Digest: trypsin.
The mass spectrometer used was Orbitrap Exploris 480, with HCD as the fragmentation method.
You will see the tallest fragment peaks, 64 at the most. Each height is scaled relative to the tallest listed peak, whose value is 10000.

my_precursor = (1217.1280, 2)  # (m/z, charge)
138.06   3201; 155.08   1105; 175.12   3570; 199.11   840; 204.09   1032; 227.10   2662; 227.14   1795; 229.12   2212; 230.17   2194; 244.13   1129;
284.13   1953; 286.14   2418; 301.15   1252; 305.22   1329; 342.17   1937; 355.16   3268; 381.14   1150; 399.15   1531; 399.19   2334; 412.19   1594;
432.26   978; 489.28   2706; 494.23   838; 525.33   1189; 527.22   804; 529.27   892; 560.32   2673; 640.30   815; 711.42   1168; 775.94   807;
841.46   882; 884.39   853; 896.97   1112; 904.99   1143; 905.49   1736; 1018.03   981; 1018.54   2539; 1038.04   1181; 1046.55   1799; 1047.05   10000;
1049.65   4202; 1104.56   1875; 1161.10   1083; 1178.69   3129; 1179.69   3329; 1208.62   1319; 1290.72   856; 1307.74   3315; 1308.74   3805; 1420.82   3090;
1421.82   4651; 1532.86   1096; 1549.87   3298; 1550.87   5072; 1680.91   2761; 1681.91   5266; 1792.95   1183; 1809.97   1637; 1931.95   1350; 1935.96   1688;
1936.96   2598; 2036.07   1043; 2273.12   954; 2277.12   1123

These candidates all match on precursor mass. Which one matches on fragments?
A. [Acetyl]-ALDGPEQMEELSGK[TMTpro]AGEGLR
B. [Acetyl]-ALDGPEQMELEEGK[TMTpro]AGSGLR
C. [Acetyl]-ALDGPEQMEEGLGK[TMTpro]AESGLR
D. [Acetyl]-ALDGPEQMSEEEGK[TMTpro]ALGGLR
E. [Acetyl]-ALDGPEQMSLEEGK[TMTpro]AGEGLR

B. Matched b and y ions by option: 12 for A, 17 for B, 12 for C, 10 for D and 10 for E.

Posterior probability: 99%
Annotation:
y1+: 175.12
b2+: 227.14
int GPE: 284.13
int LDG: 286.14
whole tag: 305.22
b3+: 342.17
int PEQ: 355.16
int DGPE: 399.15
b4+: 399.19
int GPEQ: 412.19
y4+: 432.26
y5+: 489.28
y6+: 560.32
b8+: 884.39
y14++: 904.99
y14++ iso1: 905.49
y16++: 1018.03
y17-NH3++: 1038.04
y17++: 1046.55
y8+: 1049.65
y9+: 1178.69
y9+ iso1: 1179.69
prec-NH3++: 1208.62
y10+: 1307.74
y10+ iso1: 1308.74
y11+: 1420.82
y11+ iso1: 1421.82
y12+: 1549.87
y12+ iso1: 1550.87
y13+: 1680.91
y13+ iso1: 1681.91